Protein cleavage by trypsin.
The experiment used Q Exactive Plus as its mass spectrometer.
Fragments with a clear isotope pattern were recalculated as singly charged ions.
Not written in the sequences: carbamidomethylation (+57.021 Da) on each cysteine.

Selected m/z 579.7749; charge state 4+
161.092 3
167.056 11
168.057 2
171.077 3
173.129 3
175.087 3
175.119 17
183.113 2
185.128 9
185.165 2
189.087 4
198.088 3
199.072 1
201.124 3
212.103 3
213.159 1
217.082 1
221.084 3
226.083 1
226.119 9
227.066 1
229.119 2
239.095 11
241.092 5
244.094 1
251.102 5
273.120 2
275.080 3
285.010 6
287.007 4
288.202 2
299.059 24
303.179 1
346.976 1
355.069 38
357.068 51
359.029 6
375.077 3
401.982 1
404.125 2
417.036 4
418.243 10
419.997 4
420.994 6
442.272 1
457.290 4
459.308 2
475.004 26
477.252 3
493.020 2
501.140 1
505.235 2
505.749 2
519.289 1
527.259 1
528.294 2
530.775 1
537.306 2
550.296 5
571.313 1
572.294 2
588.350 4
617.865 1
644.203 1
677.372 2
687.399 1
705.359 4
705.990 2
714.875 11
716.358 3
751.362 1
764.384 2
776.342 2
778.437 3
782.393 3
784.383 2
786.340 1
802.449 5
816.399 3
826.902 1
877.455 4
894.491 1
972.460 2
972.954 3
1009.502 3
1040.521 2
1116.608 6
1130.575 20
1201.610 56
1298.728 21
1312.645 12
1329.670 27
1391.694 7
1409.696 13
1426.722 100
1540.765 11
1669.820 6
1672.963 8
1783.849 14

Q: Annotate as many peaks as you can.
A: 161.092 (internal ST-CO), 171.077 (internal ST-H2O), 173.129 (internal LS-CO), 175.119 (y1), 183.113 (internal LS-H2O), 185.128 (b2), 189.087 (internal ST), 201.124 (internal LS), 212.103 (internal NP), 226.083 (internal NE-H2O), 226.119 (internal PQ), 244.094 (internal NE), 273.120 (y2-NH3), 275.080 (internal CN), 404.125 (internal CNE), 418.243 (y3), 705.359 (y12-NH3 2+), 816.399 (y6), 826.902 (y14-NH3 2+), 1130.575 (y9), 1201.610 (y10), 1312.645 (y11-NH3), 1329.670 (y11), 1409.696 (y12-NH3), 1426.722 (y12), 1540.765 (y13), 1669.820 (y14)

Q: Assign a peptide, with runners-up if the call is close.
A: ALSTCNENPQAASRPWDKDR
Probability: 99%

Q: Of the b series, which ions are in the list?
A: b2.

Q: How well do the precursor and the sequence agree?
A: Calc. m/z 579.7751, error -0.3 ppm.

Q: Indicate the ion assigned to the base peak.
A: It is y12 at m/z 1426.722: the last 12 residues (PQAASRPWDKDR), charge 1+.